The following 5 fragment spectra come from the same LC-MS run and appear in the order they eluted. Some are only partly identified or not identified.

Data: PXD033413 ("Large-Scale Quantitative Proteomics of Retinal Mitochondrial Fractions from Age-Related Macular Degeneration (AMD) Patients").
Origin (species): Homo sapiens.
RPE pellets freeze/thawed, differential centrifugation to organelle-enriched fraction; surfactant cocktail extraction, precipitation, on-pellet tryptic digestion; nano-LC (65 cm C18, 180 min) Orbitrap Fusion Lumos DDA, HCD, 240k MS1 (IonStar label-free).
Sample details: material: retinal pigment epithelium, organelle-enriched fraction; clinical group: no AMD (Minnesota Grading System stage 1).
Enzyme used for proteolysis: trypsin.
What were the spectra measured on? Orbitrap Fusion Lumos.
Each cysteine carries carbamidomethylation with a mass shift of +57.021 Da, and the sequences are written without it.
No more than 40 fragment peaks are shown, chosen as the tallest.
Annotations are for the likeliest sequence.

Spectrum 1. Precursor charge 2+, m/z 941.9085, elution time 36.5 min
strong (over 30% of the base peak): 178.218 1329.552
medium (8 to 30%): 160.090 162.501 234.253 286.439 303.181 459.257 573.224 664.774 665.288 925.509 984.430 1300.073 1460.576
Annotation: 984.43 is b10, 1329.55 is b13 +SEE, 665.29 is b13++, 1460.58 is b14 +M
Possible sequences:
- REGPVGGESDSEEMFEK	tentative

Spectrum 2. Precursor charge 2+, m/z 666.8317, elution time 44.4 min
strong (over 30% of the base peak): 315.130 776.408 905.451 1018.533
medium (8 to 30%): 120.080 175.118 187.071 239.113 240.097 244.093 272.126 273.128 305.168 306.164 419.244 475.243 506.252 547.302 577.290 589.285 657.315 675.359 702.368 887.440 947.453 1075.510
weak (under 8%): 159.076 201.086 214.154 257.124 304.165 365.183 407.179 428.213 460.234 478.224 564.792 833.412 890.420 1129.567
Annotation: 175.12 is y1 +R, 419.24 is y3 +LM, 547.30 is y4 +Q, 675.36 is y5 +Q, 776.41 is y6 +T, 905.45 is y7 +E, 1018.53 is y8 +I, 187.07 is b2 +AD, 315.13 is b3 +Q, 428.21 is b4 +I, 887.44 is y7-H2O, 1129.57 is y9-NH3, 564.79 is y9-H2O++, 159.08 is a2, 244.09 is internal DQ
Possible sequences:
- ADQIETQQLMR	confident
Bonds covered: 8 of 10
Likely interfering peptide: QQQGGMINWNR, 2+, precursor 666.32. Ions: 257.12 is b2, 475.24 is y3, 589.29 is y4, 702.37 is y5, 833.41 is y6, 947.45 is y8, 1075.51 is y9

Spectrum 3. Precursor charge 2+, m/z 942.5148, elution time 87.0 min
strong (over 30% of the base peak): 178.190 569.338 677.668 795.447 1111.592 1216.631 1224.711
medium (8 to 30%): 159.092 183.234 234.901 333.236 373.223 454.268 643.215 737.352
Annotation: 373.22 is y3 +PTR, 569.34 is y5 +PV, 1111.59 is y11, 1224.71 is y12 +L, 1216.63 is b12
Possible sequences:
- LIQSAM[+15.9949]LGGVTEVPVPTR	fairly confident
Bonds covered: 5 of 17
Protein: Electrogenic sodium bicarbonate cotransporter 4 (SLC4A5, Q9BY07)

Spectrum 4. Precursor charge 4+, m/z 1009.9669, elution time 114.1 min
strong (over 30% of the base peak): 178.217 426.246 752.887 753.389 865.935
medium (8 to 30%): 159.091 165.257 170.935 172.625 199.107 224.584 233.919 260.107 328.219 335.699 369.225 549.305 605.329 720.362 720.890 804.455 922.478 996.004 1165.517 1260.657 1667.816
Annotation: 369.23 is y3 +PPR, 426.25 is y4 +G, 804.46 is y7 +QLH, 752.89 is y14++, 865.94 is y16++ +PE, 922.48 is y17++ +L, 996.00 is y18++ +F, 605.33 is b5, 720.36 is b6 +D, 1165.52 is b10, 720.89 is y14-CH4SO++, 260.11 is internal CV, 159.09 is immonium W, 753.39 is y14++ 13C
Possible sequences:
- TEFKVDSDDQWGEYSCVFLPEPM[+15.9949]GTANIQLHGPPR	fairly confident
Bonds covered: 10 of 34
Protein: Basigin (BSG, P35613)

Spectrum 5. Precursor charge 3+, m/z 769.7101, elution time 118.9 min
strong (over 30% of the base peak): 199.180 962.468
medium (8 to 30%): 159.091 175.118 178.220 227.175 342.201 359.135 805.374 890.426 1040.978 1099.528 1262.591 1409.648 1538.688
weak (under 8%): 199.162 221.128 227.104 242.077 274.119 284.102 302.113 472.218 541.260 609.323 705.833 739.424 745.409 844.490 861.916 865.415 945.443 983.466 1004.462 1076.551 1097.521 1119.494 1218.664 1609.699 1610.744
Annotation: 175.12 is y1 +R, 865.42 is y7, 962.47 is y8 +P, 1099.53 is y9 +H, 1262.59 is y10 +Y, 1409.65 is y11 +F, 1538.69 is y12 +E, 805.37 is y13++ +A, 861.92 is y14++ +L, 890.43 is y15++ +G, 983.47 is y16++ +W, 1040.98 is y17++ +D, 1097.52 is y18++ +I, 227.18 is b2 +LI, 342.20 is b3 +D, 945.44 is y8-NH3, 541.26 is y9-H2O++, 199.18 is a2, 274.12 is internal DW-CO, 302.11 is internal DW, 359.14 is internal DWG, 472.22 is internal IDWG, 159.09 is immonium W
Possible sequences:
- LIDWGLAEFYHPGQEYNVR	confident
Bonds covered: 13 of 18